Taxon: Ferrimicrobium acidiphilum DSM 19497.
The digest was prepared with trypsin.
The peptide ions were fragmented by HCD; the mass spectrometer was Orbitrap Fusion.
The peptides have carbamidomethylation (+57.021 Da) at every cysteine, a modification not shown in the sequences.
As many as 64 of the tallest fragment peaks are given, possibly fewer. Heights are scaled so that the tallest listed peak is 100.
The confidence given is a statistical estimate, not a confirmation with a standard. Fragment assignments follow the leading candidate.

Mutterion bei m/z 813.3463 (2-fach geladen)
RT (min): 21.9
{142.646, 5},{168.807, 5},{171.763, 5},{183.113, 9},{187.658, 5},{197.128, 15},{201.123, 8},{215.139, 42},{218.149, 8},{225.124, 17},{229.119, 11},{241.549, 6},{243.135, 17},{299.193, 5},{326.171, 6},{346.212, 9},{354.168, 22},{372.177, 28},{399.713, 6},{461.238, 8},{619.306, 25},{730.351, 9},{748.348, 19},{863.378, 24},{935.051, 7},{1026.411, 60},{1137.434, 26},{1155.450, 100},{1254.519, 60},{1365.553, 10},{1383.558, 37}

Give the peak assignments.
y2 +AK (218.149) | y3 +Q (346.212) | y4 +D (461.238) | y6 +GT (619.306) | y7 +E (748.348) | y8 +D (863.378) | y9 +M(+31.99) (1026.411) | y10 +E (1155.450) | y11 +V (1254.519) | y12 +E (1383.558) | b2 +EI (243.135) | b3 +E (372.177) | y2-NH3 (201.123) | y10-H2O (1137.434) | y12-H2O (1365.553) | b2-H2O (225.124) | b3-H2O (354.168) | a2 (215.139) | EV internal (229.119)

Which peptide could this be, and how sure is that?
1) EIEVEM(+31.99)DEGTDQAK, probability 90%

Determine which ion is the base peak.
At m/z 1155.450: y10, corresponding to the last 10 residues (EMDEGTDQAK), charge 1+.

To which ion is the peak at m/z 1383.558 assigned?
Identity of m/z 1383.558: y12 - the last 12 residues (EVEMDEGTDQAK), charge 1+.

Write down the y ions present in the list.
y2, y3, y4, y6, y7, y8, y9, y10, y11 and y12.

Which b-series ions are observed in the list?
b2 and b3.